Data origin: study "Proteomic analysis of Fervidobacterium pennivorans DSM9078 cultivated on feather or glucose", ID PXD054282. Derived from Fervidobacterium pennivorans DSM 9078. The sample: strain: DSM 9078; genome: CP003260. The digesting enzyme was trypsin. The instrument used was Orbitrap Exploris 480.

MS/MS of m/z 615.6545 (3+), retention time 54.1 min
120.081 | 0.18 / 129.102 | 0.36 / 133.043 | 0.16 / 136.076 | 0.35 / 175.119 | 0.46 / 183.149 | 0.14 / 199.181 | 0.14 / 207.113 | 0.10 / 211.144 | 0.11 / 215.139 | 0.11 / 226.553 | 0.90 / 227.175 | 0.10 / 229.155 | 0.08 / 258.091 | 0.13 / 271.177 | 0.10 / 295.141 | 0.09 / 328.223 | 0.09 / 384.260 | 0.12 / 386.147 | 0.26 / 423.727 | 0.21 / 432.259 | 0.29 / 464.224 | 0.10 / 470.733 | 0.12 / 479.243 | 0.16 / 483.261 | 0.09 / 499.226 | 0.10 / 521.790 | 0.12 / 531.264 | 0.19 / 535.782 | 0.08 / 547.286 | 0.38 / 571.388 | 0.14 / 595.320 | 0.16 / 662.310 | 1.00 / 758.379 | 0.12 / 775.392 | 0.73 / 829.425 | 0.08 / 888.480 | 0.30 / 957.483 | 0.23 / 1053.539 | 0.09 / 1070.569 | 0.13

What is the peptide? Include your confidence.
{"SEKHIYAQIIDDTVGR": "secure, 99%"}

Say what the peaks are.
175.119 y1 | 432.259 y4 | 547.286 y5 | 662.310 y6 | 775.392 y7 | 888.480 y8 | 595.320 b5 | 758.379 b6 | 829.425 b7 | 957.483 b8 | 479.243 b8²⁺ | 1070.569 b9 | 535.782 b9²⁺ | 464.224 b4-H2O | 470.733 b8-NH3²⁺ | 1053.539 b9-NH3 | 199.181 int. II-CO | 227.175 int. II | 136.076 imm. Y

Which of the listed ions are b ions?
b5, b6, b7, b8 and b9.

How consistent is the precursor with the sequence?
Against the calculated m/z of 615.6549, the error is -0.6 ppm.